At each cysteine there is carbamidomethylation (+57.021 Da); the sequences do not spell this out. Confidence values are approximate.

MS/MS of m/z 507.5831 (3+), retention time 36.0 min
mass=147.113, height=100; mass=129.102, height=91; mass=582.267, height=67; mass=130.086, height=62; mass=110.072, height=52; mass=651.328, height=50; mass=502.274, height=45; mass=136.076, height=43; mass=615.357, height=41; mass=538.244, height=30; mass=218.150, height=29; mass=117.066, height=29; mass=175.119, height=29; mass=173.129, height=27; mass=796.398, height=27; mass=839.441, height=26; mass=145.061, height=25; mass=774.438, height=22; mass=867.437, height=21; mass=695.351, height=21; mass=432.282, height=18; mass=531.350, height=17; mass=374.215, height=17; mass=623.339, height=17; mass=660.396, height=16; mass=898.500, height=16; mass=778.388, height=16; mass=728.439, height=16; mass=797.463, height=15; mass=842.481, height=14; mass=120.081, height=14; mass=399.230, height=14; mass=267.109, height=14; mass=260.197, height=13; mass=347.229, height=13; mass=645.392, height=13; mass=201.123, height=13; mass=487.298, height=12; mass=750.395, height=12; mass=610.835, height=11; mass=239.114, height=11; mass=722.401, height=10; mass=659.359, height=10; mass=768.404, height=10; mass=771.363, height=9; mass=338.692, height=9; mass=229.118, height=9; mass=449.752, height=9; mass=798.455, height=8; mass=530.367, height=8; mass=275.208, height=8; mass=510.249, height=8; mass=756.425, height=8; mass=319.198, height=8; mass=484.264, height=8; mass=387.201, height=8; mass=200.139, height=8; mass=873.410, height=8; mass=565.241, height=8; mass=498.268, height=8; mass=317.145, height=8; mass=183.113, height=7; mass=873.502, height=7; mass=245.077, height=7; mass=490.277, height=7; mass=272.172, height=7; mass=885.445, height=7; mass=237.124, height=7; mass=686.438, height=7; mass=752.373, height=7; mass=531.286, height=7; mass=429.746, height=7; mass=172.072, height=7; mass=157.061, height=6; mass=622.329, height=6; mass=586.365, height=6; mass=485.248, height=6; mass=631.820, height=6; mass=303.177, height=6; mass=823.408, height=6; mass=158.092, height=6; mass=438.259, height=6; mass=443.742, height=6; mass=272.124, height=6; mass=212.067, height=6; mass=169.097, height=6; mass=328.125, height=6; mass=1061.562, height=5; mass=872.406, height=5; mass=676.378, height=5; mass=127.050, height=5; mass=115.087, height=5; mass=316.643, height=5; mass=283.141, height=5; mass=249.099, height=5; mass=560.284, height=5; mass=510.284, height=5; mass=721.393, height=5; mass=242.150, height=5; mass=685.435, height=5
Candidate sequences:
- SGNNSYTHEALSLK (0.99)
Mods: none
Chemical formula: C64H101N19O24
Theoretical neutral mass: 1519.7267 Da
Mass error: +0.5 ppm
Matched intensity: 34%
Bonds covered: 10 of 13
From protein: SRP receptor subunit alpha (srpra, A0A8C4EMB8)
Observed mass: 1519.727 Da
Order taken from the database: S1-G2, N4-S5, A10-L11
Peaks accounted for:
147.113: y1+
260.197: y2+
347.229: y3+
531.350: y5+
660.396: y6+
399.230: y7++
898.500: y8+
449.752: y8++
1061.562: y9+
531.286: y9++
631.820: y11++
145.061: b2+
129.102: y1-H2O+
130.086: y1-NH3+
127.050: b2-H2O+
117.066: a2+
110.072: imm. H
136.076: imm. Y

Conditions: The biological source of the sample is Dicentrarchus labrax. Conditions of this sample: material: liver; time: 85 days of feeding. For digestion, trypsin was used. These spectra were measured on Q Exactive.